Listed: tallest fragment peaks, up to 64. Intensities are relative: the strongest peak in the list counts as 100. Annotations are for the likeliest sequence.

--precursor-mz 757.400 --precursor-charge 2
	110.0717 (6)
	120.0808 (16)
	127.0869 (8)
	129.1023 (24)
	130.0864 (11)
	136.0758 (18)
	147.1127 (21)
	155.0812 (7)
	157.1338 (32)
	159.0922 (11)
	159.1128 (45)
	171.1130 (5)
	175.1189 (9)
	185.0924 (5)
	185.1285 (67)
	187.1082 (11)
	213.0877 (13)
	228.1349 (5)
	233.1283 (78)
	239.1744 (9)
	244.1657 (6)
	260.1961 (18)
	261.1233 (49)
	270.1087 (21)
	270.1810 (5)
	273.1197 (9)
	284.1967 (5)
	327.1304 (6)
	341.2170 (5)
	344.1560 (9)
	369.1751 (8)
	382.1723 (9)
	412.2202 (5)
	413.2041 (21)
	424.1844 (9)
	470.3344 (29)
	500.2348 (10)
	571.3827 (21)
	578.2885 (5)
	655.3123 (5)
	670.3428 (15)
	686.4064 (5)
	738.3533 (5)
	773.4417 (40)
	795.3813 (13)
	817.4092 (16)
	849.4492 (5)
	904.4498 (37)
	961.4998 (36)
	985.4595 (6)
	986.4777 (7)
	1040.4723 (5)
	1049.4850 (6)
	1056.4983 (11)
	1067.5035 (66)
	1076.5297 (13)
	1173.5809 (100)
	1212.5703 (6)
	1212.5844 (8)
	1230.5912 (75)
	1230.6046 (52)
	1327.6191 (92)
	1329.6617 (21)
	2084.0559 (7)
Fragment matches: y11 (1173.5809); b2 (185.1285); y12 (1230.6046); y7 (773.4417); y9 (961.4998); a2 (157.1338); y4 (470.3344); y1-H2O (129.1023); int(GPD) (270.1087); y13 (1329.6617); y1 (147.1127); y5 (571.3827); y2 (260.1961); y10 (1076.5297); y1-NH3 (130.0864); int(VGPD) (369.1751); y12-H2O (1212.5844); int(GPDG) (327.1304); y11-H2O^2 (578.2885); int(AVG) (228.1349); b3 (284.1967); b4 (341.2170); y6 (686.4064)
Match: LAVGPDGMSDTPILK (99%)
Elemental formula: C66H112N16O22S; Matched intensity: 42%; Backbone bonds with an ion: 11 of 14; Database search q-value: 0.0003; Protein match: acyl-CoA oxidase (NEMVEDRAFT_v1g60573, A7SKL5); Neutral mass: 1512.785 Da; Order not fixed by the main ion series: L1-A2, G7-M8, P12-I13

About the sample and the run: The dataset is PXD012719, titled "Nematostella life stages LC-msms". Sample species: Nematostella vectensis. Cleavage enzyme: trypsin. Instrument = Q Exactive. The peak lists were processed by MaxQuant, which moves fragments of known charge to their 1+ m/z.